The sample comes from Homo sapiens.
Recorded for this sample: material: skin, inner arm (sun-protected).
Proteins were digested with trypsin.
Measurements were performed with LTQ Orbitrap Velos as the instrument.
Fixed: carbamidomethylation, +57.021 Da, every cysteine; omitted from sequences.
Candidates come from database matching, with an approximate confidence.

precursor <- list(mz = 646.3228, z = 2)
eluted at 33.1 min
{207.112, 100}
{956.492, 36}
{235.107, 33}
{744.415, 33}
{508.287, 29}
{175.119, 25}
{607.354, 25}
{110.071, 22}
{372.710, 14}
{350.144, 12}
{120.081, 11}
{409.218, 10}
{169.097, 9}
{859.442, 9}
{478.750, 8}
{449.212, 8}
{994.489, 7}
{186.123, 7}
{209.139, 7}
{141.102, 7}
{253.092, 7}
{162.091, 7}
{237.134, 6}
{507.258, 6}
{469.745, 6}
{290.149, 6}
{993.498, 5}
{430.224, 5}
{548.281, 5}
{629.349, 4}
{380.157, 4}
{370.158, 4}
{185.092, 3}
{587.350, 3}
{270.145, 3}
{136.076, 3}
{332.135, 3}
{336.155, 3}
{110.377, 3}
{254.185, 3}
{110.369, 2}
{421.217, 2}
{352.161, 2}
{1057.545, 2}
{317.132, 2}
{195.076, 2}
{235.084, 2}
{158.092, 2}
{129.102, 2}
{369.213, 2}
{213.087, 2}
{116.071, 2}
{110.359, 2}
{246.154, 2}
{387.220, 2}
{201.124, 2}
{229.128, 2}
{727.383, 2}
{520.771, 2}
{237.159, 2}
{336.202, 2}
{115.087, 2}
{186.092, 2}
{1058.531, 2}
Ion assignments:
175.119	y1 +R
246.154	y2 +A
409.218	y3 +Y
508.287	y4 +V
607.354	y5 +V
744.415	y6 +H
372.710	y6^2
859.442	y7 +D
430.224	y7^2
956.492	y8 +P
478.750	y8^2
1057.545	y9 +T
235.107	b2 +SF
336.155	b3 +T
158.092	y1-NH3
229.128	y2-NH3
727.383	y6-NH3
421.217	y7-H2O^2
469.745	y8-H2O^2
207.112	a2
185.092	internal-PD-CO
209.139	internal-HV-CO
213.087	internal-PD
237.134	internal-HV
253.092	internal-DH
336.202	internal-HVV
350.144	internal-PDH
352.161	internal-DHV
449.212	internal-PDHV
548.281	internal-PDHVV
110.071	imm. H
120.081	imm. F
136.076	imm. Y
Leading candidate: SFTPDHVVYAR [99%]
Modified residues: none | Molecular formula: C59H86N16O17 | Calculated monoisotopic mass: 1290.6357 Da | Matched intensity: 80% | Protein: Caveolae-associated protein 1 (CAVIN1, Q6NZI2) | Position in protein: 300-310 | Taxon: Homo sapiens | Observed mass: 1290.631 Da | Order taken from the database: S1-F2